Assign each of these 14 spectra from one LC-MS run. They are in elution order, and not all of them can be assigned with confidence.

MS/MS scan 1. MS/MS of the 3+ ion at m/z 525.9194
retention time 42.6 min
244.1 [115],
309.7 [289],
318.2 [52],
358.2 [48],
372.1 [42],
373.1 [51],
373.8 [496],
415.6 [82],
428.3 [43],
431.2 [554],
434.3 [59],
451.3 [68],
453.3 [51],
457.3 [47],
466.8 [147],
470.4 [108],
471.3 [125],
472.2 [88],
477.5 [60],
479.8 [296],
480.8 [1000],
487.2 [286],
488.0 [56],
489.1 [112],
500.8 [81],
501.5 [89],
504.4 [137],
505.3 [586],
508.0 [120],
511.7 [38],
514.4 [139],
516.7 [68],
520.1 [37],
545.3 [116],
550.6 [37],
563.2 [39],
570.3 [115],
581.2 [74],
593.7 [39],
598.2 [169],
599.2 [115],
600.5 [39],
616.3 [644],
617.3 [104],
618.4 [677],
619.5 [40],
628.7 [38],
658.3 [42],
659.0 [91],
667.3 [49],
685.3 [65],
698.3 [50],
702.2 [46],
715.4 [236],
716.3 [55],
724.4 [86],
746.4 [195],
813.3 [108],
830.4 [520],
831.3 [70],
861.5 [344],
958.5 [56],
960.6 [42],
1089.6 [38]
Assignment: [TMTpro]-EALQDVED[Dehydrated]ENQ
Estimated probability: 85%
Modifications: a TMTpro tag on the N-terminus and dehydration on D8 | Molecular formula: C59[13C]7H103N15[15N]2O27 | Mass error: -1.3 ppm | Protein: 14-3-3 protein epsilon (YWHAE, P62258)
Fragment annotation: {"y3-H2O": 372.1, "y3-NH3": 373.1, "b4++": 373.8, "b5++": 431.2, "b1": 434.3, "b6++": 480.8, "y4": 487.2, "y4 isotope": 488.0, "b2": 505.3, "b7++": 545.3, "b8++": 593.7, "y5-H2O": 598.2, "y5": 616.3, "y5 isotope": 617.3, "b3": 618.4, "b3 isotope": 619.5, "b9++": 658.3, "y6-NH3": 698.3, "y6": 715.4, "y6 isotope": 716.3, "b4": 746.4, "y7-NH3": 813.3, "y7": 830.4, "y7 isotope": 831.3, "b5": 861.5, "y8": 958.5, "b6": 960.6, "b7": 1089.6}

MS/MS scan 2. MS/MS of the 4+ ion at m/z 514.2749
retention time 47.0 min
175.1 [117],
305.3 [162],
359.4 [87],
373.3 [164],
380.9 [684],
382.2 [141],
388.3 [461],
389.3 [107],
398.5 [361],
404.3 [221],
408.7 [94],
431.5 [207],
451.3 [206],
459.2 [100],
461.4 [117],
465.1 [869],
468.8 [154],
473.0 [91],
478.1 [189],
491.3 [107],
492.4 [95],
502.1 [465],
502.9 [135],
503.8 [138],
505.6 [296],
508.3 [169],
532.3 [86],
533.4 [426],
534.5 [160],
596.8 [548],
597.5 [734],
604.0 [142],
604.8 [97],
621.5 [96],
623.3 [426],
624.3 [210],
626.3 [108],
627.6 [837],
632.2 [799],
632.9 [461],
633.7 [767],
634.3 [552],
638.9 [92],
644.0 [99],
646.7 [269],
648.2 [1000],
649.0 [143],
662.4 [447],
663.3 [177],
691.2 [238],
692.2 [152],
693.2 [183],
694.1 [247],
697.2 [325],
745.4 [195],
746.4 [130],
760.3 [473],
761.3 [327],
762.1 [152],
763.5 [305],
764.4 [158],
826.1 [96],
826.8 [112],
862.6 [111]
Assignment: [TMTpro]-VEETVK[TMTpro]HDW[Dioxidation]DR
Estimated probability: 85%
Modifications: a TMTpro tag on the N-terminus, a TMTpro tag on K6 and dioxidation on W9 | Molecular formula: C77[13C]14H142N20[15N]4O29 | Mass error: -1.0 ppm | Protein: Thioredoxin reductase 1, cytoplasmic (TXNRD1, Q16881)
Fragment annotation: {"y1": 175.1, "y5++": 380.9, "y6+++": 398.5, "b1": 404.3, "y8+++": 465.1, "y3": 508.3, "b2": 533.4, "b2 isotope": 534.5, "y6++": 596.8, "y4": 623.3, "y4 isotope": 624.3, "b10+++": 627.6, "a3": 634.3, "y7++": 646.7, "b6++": 648.2, "b3": 662.4, "b3 isotope": 663.3, "y8++": 697.2, "b4-H2O": 745.4, "y5": 760.3, "b4": 763.5, "b4 isotope": 764.4, "y10++": 826.1, "b5": 862.6}

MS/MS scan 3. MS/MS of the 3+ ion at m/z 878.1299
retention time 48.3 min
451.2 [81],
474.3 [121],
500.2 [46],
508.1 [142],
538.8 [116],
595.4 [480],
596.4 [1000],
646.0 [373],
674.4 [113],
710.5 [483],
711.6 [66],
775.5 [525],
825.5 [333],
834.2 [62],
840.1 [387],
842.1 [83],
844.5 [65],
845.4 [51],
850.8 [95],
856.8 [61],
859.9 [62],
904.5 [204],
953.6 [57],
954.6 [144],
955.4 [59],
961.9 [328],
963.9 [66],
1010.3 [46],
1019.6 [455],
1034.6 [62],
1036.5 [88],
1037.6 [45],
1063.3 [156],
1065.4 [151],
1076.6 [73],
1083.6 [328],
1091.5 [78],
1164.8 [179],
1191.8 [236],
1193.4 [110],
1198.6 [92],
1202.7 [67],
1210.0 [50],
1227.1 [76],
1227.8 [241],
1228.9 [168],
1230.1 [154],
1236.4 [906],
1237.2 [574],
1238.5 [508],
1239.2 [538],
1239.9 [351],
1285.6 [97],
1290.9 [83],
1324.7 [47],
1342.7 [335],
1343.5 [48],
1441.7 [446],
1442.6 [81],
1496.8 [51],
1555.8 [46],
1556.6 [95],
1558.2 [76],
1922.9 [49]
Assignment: [TMTpro]-PK[TMTpro]IEDVGSDEEDDSGK[TMTpro]
Estimated probability: 99%
Modifications: a TMTpro tag on the N-terminus, a TMTpro tag on K2 and a TMTpro tag on K16 | Molecular formula: C93[13C]21H185N21[15N]6O42 | Mass error: -0.7 ppm
Fragment annotation: {"y1": 451.2, "b3++": 474.3, "b4++": 538.8, "y3": 595.4, "b5++": 596.4, "b6++": 646.0, "b7++": 674.4, "y4": 710.5, "y4 isotope": 711.6, "b9++": 775.5, "y5": 825.5, "b10++": 840.1, "b11++": 904.5, "y6": 954.6, "b12++": 961.9, "b13++": 1019.6, "b14++": 1063.3, "b4": 1076.6, "y7": 1083.6, "b15++": 1091.5, "b5": 1191.8, "y8": 1198.6, "y9": 1285.6, "b6": 1290.9, "y10-H2O": 1324.7, "y10": 1342.7, "y10 isotope": 1343.5, "y11": 1441.7, "y11 isotope": 1442.6, "y12": 1556.6, "b12": 1922.9}

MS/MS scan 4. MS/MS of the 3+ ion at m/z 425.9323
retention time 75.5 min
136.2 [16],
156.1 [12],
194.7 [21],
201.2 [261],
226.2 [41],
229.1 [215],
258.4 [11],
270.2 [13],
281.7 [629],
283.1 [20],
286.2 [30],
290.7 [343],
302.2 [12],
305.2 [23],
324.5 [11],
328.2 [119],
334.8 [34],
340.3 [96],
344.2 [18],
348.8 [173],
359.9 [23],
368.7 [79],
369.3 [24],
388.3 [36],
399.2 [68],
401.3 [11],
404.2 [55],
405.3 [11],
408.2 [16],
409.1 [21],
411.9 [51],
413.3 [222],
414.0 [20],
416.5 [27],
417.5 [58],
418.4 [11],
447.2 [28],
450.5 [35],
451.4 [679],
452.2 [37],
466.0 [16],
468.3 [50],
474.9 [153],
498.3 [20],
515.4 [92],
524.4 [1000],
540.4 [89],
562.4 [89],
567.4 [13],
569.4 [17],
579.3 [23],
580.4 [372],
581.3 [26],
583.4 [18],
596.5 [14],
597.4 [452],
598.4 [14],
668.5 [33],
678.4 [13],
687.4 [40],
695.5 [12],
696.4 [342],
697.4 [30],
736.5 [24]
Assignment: DIVVLGVEK[TMTpro]
Estimated probability: 99%
Modifications: a TMTpro tag on K9 | Molecular formula: C52[13C]7H103N11[15N]2O17 | Mass error: -1.5 ppm | Protein: Proteasome subunit alpha type-7 (PSMA7, O14818)
Fragment annotation: {"a2": 201.2, "y1++": 226.2, "b2": 229.1, "b3": 328.2, "b7++": 348.8, "y4++": 368.7, "b8-H2O++": 404.2, "b8++": 413.3, "y1": 451.4, "y1 isotope": 452.2, "y6++": 474.9, "y7-H2O++": 515.4, "y7++": 524.4, "b5": 540.4, "y2-H2O": 562.4, "b6-H2O": 579.3, "y2": 580.4, "y2 isotope": 581.3, "b6": 597.4, "b6 isotope": 598.4, "b7": 696.4, "b7 isotope": 697.4, "y4": 736.5}

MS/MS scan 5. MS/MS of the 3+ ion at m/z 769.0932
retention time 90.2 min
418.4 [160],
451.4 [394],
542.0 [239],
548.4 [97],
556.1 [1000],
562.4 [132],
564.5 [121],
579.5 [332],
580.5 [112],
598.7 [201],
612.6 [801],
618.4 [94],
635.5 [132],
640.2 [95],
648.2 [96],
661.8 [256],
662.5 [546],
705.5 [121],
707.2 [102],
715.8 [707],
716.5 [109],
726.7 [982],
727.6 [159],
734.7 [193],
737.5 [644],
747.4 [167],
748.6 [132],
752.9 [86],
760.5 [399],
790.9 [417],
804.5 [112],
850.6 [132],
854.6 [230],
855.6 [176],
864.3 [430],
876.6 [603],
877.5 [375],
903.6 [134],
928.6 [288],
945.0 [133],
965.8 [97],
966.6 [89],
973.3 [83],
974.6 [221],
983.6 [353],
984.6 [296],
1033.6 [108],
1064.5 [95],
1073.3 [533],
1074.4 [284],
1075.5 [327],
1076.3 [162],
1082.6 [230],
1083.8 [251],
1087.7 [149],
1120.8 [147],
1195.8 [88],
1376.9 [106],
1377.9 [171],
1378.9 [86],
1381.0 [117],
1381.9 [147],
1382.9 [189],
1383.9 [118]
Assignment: [TMTpro]-LAEEEPHLVEQFQK[TMTpro]
Estimated probability: 99%
Modifications: a TMTpro tag on the N-terminus and a TMTpro tag on K14 | Molecular formula: C92[13C]14H167N21[15N]4O31 | Mass error: -1.4 ppm | Protein: Peroxisomal biogenesis factor 19 (PEX19, P40855)
Fragment annotation: {"b1": 418.4, "y1": 451.4, "y6++": 542.0, "b7++": 556.1, "y2-NH3": 562.4, "y2": 579.5, "y2 isotope": 580.5, "y7++": 598.7, "b8++": 612.6, "b3": 618.4, "y9++": 715.8, "b10++": 726.7, "b4": 747.4, "b11++": 790.9, "y4": 854.6, "b12++": 864.3, "b5": 876.6, "b5 isotope": 877.5, "y5": 983.6, "y6": 1082.6, "y7": 1195.8}

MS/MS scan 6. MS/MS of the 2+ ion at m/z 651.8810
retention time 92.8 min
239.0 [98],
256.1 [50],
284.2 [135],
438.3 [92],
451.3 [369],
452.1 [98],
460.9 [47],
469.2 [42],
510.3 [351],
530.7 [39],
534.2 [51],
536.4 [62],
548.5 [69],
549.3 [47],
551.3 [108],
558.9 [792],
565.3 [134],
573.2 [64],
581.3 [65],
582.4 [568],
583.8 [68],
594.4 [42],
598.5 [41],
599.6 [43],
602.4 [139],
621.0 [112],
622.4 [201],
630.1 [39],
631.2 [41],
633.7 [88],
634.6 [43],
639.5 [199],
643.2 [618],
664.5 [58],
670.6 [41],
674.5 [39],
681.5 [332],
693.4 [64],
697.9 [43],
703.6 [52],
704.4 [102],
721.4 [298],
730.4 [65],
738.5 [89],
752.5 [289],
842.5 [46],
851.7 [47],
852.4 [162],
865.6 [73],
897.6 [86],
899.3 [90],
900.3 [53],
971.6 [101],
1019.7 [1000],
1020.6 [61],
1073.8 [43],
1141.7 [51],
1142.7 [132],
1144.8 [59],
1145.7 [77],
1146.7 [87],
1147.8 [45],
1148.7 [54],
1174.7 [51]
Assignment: WPPGLAVMK[TMTpro]
Estimated probability: 99%
Modifications: a TMTpro tag on K9 | Molecular formula: C56[13C]7H100N12[15N]2O13S | Mass error: -1.2 ppm | Protein: E3 ubiquitin-protein ligase RAD18 (RAD18, Q9NS91)
Fragment annotation: {"a2": 256.1, "b2": 284.2, "b4": 438.3, "y1": 451.3, "y1 isotope": 452.1, "y7++": 510.3, "b5": 551.3, "y8++": 558.9, "y2-NH3": 565.3, "y2": 582.4, "a6": 594.4, "b6": 622.4, "precursor-H2O++": 643.2, "y3-NH3": 664.5, "y3": 681.5, "a7": 693.4, "b7": 721.4, "y4": 752.5, "b8": 852.4, "y5": 865.6, "y7": 1019.7, "y7 isotope": 1020.6}

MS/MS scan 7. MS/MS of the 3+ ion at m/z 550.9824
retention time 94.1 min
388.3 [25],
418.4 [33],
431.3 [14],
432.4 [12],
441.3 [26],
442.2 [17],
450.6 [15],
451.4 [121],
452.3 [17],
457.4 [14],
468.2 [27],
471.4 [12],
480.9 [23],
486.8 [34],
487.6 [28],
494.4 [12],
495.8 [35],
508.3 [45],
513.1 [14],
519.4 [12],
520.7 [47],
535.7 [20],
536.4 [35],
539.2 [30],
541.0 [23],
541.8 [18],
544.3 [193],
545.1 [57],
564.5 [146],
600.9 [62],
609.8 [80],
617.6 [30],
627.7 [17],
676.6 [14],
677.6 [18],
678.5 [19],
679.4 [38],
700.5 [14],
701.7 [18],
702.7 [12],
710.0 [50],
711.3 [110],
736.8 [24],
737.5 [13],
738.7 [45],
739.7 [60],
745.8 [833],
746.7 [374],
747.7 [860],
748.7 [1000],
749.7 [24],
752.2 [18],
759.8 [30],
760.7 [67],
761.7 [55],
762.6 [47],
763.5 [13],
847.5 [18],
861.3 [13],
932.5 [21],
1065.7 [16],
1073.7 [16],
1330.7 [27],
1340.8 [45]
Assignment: unassigned

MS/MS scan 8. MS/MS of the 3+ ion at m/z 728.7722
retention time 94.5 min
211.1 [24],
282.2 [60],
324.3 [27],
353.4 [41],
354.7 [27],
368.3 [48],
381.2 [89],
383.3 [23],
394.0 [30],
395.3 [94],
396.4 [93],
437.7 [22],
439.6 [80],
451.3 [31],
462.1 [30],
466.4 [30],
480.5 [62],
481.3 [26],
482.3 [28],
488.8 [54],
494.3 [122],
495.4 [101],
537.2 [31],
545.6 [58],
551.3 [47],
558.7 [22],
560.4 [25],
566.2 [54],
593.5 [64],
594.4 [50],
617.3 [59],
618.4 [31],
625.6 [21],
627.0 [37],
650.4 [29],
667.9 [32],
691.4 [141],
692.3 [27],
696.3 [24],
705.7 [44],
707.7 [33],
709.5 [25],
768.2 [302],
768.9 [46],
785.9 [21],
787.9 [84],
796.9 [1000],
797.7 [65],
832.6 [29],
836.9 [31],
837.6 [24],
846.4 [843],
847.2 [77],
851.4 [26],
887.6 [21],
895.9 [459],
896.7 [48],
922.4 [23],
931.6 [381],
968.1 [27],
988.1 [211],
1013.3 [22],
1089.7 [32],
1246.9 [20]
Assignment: LPLAVVGSNTIIEVNGK[TMTpro]R
Estimated probability: 99%
Modifications: a TMTpro tag on K17 | Molecular formula: C91[13C]7H171N25[15N]2O28 | Mass error: -0.7 ppm | Protein: Septin-7 (SEPTIN7, Q16181)
Fragment annotation: {"b2": 211.1, "b3": 324.3, "b4": 395.3, "b5": 494.3, "b6": 593.5, "b7": 650.4, "y17+++": 691.4, "y11++": 768.2, "y12-H2O++ or y12-NH3++": 787.9, "y12++": 796.9, "y13++": 846.4, "b9": 851.4, "y14++": 895.9}

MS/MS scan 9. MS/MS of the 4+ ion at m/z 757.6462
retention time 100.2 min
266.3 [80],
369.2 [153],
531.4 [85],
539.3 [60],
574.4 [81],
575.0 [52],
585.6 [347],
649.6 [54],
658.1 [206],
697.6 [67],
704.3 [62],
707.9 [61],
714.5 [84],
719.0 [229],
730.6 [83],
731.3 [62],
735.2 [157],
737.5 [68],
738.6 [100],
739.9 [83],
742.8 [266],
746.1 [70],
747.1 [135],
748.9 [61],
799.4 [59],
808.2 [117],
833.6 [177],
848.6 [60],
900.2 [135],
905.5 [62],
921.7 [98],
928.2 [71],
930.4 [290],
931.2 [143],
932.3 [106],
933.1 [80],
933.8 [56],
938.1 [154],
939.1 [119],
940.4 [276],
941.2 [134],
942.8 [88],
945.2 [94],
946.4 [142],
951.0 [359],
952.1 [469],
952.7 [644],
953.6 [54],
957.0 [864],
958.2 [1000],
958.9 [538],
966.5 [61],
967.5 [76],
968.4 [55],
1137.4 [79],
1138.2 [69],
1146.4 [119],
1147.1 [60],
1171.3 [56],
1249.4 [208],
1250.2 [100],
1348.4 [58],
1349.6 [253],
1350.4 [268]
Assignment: [TMTpro]-K[TMTpro]PVVDC[Carbamidomethyl]VVSVPC[Carbamidomethyl]FYTDAERR plus a sodium ion in place of a proton (+21.982 Da), site not determined
Estimated probability: 90%
Protein: Heat shock 70 kDa protein 4 (HSPA4, P34932)
Fragment annotation: {"y4++": 266.3, "b1++": 369.2, "y4": 531.4, "b5++": 585.6, "y10++": 658.1, "b1": 737.5, "y6": 747.1, "b9++": 808.2, "b10-H2O++": 848.6, "a3": 905.5, "y15++": 930.4, "b3": 933.8, "b19+++": 952.1, "y19++": 1146.4, "b16++": 1249.4, "b18++": 1349.6}

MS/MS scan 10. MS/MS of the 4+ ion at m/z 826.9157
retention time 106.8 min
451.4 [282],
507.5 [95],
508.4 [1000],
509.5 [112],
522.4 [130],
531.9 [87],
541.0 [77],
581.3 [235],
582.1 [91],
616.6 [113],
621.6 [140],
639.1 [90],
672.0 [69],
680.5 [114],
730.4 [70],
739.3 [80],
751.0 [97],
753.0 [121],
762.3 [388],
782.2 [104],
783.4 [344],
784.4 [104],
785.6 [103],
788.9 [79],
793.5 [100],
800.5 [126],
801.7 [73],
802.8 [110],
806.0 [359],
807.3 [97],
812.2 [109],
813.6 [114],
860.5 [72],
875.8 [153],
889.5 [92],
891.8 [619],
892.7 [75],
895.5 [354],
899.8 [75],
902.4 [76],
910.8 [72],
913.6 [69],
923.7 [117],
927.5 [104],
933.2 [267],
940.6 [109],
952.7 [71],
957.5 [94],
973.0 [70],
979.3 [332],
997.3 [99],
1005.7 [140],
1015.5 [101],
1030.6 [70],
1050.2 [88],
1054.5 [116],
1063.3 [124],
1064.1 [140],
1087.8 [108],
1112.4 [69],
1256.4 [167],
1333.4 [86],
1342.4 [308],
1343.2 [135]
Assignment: [TMTpro]-TEM[Oxidation]TPVTVDMENIYQTHAEGDIGK[TMTpro] with an M+1 precursor
Estimated probability: 95%
Modifications: a TMTpro tag on the N-terminus, oxidation on M3 and a TMTpro tag on K24 | Molecular formula: C129[13C]14H229N31[15N]4O49S2 | Protein: Very large A-kinase anchor protein (CRYBG3, Q68DQ2)
Fragment annotation: {"y1": 451.4, "y2": 508.4, "y2 isotope": 509.5, "y9++": 616.6, "y3": 621.6, "y10++": 680.5, "y11++": 762.3, "b4": 783.4, "b4 isotope": 784.4, "y5": 793.5, "y13++": 875.8, "b13++": 891.8, "b14++": 973.0, "y15++": 1005.7, "y16++": 1063.3, "b16++": 1087.8, "b19++": 1256.4, "b21-H2O++": 1333.4, "b21++": 1342.4}

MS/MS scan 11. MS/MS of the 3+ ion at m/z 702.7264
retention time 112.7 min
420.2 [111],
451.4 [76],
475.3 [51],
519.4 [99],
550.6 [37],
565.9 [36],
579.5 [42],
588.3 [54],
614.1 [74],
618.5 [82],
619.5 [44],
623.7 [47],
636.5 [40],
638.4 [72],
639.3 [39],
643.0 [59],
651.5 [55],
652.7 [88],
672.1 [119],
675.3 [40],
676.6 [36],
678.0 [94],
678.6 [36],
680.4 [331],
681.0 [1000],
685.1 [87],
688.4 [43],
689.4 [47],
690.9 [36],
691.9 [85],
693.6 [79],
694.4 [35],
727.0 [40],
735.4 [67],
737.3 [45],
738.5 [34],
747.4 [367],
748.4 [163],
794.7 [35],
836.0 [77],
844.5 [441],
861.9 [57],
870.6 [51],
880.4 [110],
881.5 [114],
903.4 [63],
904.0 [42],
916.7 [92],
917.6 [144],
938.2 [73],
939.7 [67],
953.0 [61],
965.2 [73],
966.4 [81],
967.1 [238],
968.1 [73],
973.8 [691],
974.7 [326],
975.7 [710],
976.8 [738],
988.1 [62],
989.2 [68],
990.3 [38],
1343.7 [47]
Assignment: [TMTpro]-DVVEPLLRPQW[Dioxidation]YVR
Estimated probability: 80%
Fragment annotation: {"b1": 420.2, "b2": 519.4, "b8++": 614.1, "b3": 618.5, "b3 isotope": 619.5, "y10-NH3++": 672.1, "y10++": 680.4, "b4": 747.4, "b4 isotope": 748.4, "b5": 844.5, "y6": 880.4, "b13++": 966.4}

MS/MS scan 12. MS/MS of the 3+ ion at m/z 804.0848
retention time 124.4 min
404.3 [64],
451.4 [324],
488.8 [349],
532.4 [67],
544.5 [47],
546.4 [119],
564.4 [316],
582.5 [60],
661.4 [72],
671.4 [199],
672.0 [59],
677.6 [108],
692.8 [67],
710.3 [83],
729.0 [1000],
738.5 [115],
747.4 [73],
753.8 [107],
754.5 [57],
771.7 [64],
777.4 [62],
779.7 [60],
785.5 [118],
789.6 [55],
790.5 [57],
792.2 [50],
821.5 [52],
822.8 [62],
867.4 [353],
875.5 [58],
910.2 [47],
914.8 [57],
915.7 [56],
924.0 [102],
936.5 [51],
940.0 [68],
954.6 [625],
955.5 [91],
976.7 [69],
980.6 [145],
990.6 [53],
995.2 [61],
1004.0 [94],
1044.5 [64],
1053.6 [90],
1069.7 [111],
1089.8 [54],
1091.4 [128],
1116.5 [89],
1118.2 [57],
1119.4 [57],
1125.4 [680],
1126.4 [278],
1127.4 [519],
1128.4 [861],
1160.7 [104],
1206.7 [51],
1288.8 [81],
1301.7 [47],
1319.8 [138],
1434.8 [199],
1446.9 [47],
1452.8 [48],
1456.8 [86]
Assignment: [TMTpro]-VQEETTLVDDPFQMK[TMTpro] plus a sodium ion in place of a proton (+21.982 Da), site not determined
Estimated probability: 90%
Protein: Splicing factor C9orf78 (C9orf78, Q9NZ63)
Fragment annotation: {"b1": 404.3, "y1": 451.4, "b2": 532.4, "b7-H2O++": 544.5, "y6++": 546.4, "y2-H2O": 564.4, "y2": 582.5, "b3": 661.4, "y3 or y9++": 710.3, "b10++": 729.0, "b11++": 777.4, "b4": 790.5, "y12++": 875.5, "y13++": 940.0, "y5": 954.6, "y5 isotope": 955.5, "b14++": 980.6, "y14++": 1004.0, "y6": 1091.4, "y7": 1206.7, "b9-H2O": 1301.7, "b9": 1319.8, "b10": 1456.8}

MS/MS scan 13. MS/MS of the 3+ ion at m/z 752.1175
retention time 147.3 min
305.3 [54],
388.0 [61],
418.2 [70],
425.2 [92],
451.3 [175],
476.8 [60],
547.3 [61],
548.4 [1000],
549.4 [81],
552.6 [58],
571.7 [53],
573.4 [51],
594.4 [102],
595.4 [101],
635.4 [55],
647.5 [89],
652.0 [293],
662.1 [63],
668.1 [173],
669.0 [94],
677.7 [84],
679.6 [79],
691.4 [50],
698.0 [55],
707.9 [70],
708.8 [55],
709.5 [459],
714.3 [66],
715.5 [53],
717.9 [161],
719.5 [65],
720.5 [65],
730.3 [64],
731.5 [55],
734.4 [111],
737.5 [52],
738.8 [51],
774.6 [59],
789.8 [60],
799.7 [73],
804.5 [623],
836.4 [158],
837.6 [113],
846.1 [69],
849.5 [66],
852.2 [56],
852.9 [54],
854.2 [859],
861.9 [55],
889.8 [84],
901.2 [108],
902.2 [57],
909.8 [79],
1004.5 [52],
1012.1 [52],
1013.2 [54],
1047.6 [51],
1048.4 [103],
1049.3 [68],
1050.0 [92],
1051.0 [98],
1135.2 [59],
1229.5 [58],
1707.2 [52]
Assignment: [TMTpro]-K[TMTpro]FTFGLDW[Trp->Kynurenin]VPK[TMTpro]
Estimated probability: 90%
Modifications: a TMTpro tag on the N-terminus, a TMTpro tag on K1, oxidation to kynurenine on W8 and a TMTpro tag on K11 | Molecular formula: C90[13C]21H171N17[15N]6O25 | Mass error: -1.6 ppm
Fragment annotation: {"y1": 451.3, "y5++": 476.8, "y2": 548.4, "y2 isotope": 549.4, "y8++": 635.4, "y3": 647.5, "b6++": 652.0, "a1 or b7++": 709.5, "b1": 737.5, "b8++": 804.5, "b9++": 854.2}

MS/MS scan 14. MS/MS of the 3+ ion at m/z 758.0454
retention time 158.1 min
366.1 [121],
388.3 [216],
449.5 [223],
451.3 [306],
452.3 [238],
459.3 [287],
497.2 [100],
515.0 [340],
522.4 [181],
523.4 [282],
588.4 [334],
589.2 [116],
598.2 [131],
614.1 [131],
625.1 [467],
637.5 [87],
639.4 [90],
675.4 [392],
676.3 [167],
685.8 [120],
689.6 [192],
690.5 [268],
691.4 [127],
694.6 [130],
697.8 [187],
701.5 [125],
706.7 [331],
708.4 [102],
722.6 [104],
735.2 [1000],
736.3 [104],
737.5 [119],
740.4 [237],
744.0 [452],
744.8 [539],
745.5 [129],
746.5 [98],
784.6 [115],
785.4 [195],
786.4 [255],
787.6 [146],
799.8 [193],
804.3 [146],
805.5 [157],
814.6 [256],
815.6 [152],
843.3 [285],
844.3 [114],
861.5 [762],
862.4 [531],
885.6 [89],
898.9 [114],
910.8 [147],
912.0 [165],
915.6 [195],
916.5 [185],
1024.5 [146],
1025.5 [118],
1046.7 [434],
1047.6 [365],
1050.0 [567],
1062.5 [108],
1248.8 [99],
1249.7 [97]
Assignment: [TMTpro]-GPELLTMW[Dioxidation]FGESEANVR
Estimated probability: 85%
Modifications: a TMTpro tag on the N-terminus and dioxidation on W8 | Molecular formula: C94[13C]7H155N23[15N]2O32S | Mass error: -1.0 ppm | Protein: Transitional endoplasmic reticulum ATPase (VCP, P55072)
Fragment annotation: {"y3": 388.3, "y4": 459.3, "y5 or b3": 588.4, "y10++": 614.1, "y6": 675.4, "y6 isotope": 676.3, "b4": 701.5, "b9++": 706.7, "b10++": 735.2, "y13++ or y7-H2O": 786.4, "b11++": 799.8, "y7": 804.3, "b5": 814.6, "b5 isotope": 815.6, "y8": 861.5, "y8 isotope": 862.4, "b6": 915.6, "b7": 1046.7, "b7 isotope": 1047.6, "b16++": 1050.0}

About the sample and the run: The biological material was derived from Homo sapiens. Proteome integral solubility alteration (PISA) thermal stability assays were used to find proteins whose thermostability changes with calcium, across human cell lysate, yeast lysate and mouse mitochondria. In these runs, HEK293T lysates treated with EGTA, calcium, magnesium or calcium plus magnesium were heated over a 42-62 °C gradient, and the soluble fractions were TMTpro-multiplexed and fractionated. Recorded for this sample: strain: HEK293T; material: cell lysate, soluble fraction after heating; treatment: thermal gradient 42-62 °C (PISA); fraction: 2. The proteins underwent trypsin digestion. Instrument and fragmentation method: Orbitrap Eclipse, CID. Fragment m/z values are accurate only to about 0.5.